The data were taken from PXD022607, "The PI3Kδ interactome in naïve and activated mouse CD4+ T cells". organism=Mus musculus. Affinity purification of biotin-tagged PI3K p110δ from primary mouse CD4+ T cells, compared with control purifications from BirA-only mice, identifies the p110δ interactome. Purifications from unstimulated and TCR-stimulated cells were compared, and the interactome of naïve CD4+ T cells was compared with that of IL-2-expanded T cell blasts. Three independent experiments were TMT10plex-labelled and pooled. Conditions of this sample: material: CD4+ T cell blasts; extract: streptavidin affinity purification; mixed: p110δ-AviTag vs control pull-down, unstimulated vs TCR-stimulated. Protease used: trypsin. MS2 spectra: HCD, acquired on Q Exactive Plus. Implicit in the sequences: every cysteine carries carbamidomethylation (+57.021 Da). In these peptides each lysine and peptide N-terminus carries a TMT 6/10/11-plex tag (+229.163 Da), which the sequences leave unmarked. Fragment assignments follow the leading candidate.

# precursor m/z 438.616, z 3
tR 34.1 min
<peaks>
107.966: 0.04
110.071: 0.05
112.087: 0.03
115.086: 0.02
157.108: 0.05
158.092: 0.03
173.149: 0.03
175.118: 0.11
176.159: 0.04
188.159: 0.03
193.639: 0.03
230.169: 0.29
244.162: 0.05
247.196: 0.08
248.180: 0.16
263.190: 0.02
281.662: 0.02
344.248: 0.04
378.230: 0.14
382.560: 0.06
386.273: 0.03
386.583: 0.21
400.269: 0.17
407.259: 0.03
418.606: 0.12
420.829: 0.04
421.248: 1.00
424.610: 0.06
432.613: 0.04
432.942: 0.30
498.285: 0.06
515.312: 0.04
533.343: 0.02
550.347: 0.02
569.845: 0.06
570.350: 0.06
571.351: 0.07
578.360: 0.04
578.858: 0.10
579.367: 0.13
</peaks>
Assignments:
175.118 → y1+
400.269 → y5++
386.273 → b1+
193.639 → b1++
515.312 → b2+
157.108 → y1-H2O+
158.092 → y1-NH3+
498.285 → b2-NH3+
533.343 → b5-NH3++
432.613 → p-H2O+++
432.942 → p-NH3+++
112.087 → imm(R-NH3)
230.169 → intact tag
What it could be:
* REPLKGR (confidence 70%)
Measured neutral mass: 1312.826 Da